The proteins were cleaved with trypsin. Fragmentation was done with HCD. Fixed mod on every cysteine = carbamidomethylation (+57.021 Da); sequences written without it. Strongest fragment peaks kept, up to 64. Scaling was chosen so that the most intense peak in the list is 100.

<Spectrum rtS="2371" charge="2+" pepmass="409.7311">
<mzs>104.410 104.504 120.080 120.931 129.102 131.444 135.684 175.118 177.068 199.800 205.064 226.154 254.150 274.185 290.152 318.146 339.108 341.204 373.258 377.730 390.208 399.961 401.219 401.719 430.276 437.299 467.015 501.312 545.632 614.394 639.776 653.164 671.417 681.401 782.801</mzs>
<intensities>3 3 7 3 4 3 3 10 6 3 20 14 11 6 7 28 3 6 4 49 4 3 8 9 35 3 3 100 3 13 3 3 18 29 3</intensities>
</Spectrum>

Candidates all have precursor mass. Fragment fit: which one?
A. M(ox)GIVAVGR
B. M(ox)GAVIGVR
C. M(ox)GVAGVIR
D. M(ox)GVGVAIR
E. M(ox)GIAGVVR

Answer: E
Looking at matched b and y ions, we get 6 for A, 5 for B, 4 for C, 4 for D and 9 for E.

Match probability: 99%
What each peak is:
- 175.118: y1
- 177.068: a2
- 205.064: b2
- 254.150: b3-CH4SO
- 274.185: y2
- 290.152: a3
- 318.146: b3
- 373.258: y3
- 377.730: parent-CH4SO++
- 401.219: parent-NH3++
- 401.719: parent-NH3++ isotope
- 430.276: y4
- 501.312: y5
- 614.394: y6
- 671.417: y7